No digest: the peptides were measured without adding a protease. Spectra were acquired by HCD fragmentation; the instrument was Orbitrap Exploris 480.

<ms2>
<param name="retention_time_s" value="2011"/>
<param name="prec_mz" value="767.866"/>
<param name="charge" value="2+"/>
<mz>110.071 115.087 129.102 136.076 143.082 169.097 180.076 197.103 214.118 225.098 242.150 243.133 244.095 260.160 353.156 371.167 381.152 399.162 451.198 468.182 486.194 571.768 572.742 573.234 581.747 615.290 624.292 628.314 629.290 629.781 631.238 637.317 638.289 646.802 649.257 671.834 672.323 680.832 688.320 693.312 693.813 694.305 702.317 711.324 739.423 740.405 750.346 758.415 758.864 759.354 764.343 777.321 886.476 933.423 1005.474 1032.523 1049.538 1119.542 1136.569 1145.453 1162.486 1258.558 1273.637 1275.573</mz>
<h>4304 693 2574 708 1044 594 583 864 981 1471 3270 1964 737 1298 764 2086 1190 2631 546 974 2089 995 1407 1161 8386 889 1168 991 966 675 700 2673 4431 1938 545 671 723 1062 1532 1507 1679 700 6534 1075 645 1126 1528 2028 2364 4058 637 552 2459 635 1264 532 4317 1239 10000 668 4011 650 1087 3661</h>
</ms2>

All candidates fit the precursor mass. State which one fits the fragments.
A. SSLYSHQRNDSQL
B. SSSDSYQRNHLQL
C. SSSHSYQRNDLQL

The answer is C, SSSHSYQRNDLQL. In terms of matched b and y ions, the counts are 6 for A, 9 for B and 18 for C.

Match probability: 0.99
Assigned peaks:
m/z 110.071: immonium H
m/z 136.076: immonium Y
m/z 197.103: int(SH-CO)
m/z 225.098: int(SH)
m/z 242.150: y2-H2O
m/z 243.133: y2-NH3
m/z 244.095: b3-H2O
m/z 260.160: y2
m/z 371.167: a4
m/z 381.152: b4-H2O
m/z 399.162: b4
m/z 468.182: b5-H2O
m/z 486.194: b5
m/z 572.742: b10-H2O++
m/z 573.234: b10-NH3++
m/z 581.747: b10++
m/z 628.314: y10-H2O++
m/z 629.290: b11-H2O++
m/z 629.781: b11-NH3++
m/z 637.317: y10++
m/z 638.289: b11++
m/z 649.257: b6
m/z 671.834: y11-H2O++
m/z 672.323: y11-NH3++
m/z 680.832: y11++
m/z 693.312: b12-H2O++
m/z 693.813: b12-H2O++ M+1
m/z 702.317: b12++
m/z 740.405: y6-H2O
m/z 758.415: y6
m/z 758.864: p-H2O++
m/z 759.354: p-NH3++
m/z 777.321: b7
m/z 886.476: y7
m/z 933.423: b8
m/z 1049.538: y8
m/z 1119.542: y9-NH3
m/z 1136.569: y9
m/z 1145.453: b10-NH3
m/z 1162.486: b10
m/z 1273.637: y10
m/z 1275.573: b11